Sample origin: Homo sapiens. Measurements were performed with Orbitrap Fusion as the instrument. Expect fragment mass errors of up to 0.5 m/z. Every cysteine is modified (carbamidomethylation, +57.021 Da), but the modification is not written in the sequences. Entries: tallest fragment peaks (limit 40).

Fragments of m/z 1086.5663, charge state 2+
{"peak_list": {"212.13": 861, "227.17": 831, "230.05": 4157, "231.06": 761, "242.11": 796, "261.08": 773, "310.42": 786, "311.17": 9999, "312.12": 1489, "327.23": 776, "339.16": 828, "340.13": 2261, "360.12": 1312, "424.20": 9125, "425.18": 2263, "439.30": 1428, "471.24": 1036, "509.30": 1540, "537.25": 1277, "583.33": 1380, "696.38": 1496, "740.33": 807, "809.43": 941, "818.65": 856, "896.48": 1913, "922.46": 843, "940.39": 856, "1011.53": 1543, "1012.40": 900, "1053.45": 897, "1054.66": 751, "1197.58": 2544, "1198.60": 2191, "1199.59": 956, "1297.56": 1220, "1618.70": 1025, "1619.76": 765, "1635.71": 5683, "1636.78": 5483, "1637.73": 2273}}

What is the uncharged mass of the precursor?
2171.118 Da, from (m/z − 1.00728) × 2.

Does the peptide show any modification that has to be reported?
Yes, the peptide is modified: oxidation on M2 and a heavy SILAC label on K18.

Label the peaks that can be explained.
  327.23 y3
  583.33 y5
  696.38 y6
  809.43 y7
  896.48 y8
  1011.53 y9
  1197.58 y10
  1635.71 y14
  818.65 y14²⁺
  311.17 b2
  424.20 b3
  537.25 b4
  922.46 y16-H2O²⁺
  509.30 a4
  425.18 b3 isotope
  1012.40 y9 isotope
  1198.60 y10 isotope
  1636.78 y14 isotope

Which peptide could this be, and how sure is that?
YM[Oxidation]LLPNQVWDSIIQQATK[Label:13C(6)15N(2)] (prob. 99%)

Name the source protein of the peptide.
Exportin-1 (XPO1, O14980), residues 657 to 674.

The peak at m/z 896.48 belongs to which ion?
What appears at m/z 896.48 is y8, namely the last 8 residues (SIIQQATK), charge 1+.

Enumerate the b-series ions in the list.
b2, b3 and b4.